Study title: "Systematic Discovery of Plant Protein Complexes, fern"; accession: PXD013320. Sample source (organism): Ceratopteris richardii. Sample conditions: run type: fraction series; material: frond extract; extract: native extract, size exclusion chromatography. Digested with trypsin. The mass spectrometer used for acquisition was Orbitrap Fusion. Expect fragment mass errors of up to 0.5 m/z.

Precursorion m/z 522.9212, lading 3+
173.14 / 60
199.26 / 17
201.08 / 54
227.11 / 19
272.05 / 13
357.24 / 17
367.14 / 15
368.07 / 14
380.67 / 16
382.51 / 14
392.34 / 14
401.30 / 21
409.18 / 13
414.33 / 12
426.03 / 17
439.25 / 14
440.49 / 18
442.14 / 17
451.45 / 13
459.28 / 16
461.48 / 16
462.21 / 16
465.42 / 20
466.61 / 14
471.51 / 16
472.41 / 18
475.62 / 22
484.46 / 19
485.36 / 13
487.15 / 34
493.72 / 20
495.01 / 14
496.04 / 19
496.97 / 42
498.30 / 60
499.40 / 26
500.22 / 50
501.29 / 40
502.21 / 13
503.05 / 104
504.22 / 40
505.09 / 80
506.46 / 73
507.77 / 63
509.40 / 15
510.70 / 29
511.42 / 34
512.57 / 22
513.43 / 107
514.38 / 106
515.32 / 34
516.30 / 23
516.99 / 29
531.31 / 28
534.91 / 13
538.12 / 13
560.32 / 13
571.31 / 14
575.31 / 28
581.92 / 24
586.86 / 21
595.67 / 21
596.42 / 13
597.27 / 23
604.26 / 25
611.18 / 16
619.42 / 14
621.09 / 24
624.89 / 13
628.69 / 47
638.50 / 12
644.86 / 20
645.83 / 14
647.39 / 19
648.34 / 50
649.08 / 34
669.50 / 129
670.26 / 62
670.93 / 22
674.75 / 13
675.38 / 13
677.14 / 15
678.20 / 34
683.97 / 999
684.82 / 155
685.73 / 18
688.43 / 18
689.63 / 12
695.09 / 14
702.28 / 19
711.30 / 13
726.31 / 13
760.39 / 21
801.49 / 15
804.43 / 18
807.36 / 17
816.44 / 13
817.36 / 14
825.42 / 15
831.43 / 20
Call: SLADKYEYVMYGK
Probability: 99%
Alternative assignments: -
Mods: none; Matched intensity: 32%; Cleavages seen: 4 of 12; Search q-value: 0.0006; Organism: Ceratopteris richardii; Neutral mass: 1565.742 Da
Ion assignments: y5 at 597.27, y6 at 760.39, y10^2 at 648.34, y11^2 at 683.97, b2 at 201.08, a2 at 173.14